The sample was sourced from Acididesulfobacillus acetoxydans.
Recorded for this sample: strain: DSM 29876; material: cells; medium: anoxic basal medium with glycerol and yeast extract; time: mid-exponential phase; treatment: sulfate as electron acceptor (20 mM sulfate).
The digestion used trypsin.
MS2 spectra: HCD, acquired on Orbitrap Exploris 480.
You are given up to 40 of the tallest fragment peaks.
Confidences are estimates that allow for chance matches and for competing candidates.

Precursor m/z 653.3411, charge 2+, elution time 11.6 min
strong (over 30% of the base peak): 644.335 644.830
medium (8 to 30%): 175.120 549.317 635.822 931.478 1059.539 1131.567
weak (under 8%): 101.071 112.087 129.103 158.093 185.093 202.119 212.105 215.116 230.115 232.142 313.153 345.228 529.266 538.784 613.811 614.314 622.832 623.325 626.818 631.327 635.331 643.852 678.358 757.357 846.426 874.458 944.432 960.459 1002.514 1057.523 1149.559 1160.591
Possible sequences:
  QTGAGGREGFLGR: confident
PTMs: none; Molecular formula: C54H88N20O18; Calculated mass: 1304.6585 Da; Mass error: +7.0 ppm; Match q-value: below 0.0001
Annotated peaks: 175.120 [y1]; 232.142 [y2]; 345.228 [y3]; 549.317 [y5]; 678.358 [y6]; 538.784 [y11^2+]; 230.115 [b2]; 757.357 [b8]; 1131.567 [b12]; 158.093 [y1-NH3]; 215.116 [y2-NH3]; 874.458 [y8-NH3]; 931.478 [y9-NH3]; 1002.514 [y10-NH3]; 1059.539 [y11-NH3]; 1160.591 [y12-NH3]; 212.105 [b2-H2O]; 944.432 [b10-NH3]; 1057.523 [b11-NH3]; 529.266 [b11-NH3^2+]; 101.071 [a1]; 202.119 [a2]; 644.335 [precursor-H2O^2+]; 644.830 [precursor-NH3^2+]; 112.087 [imm. R-NH3]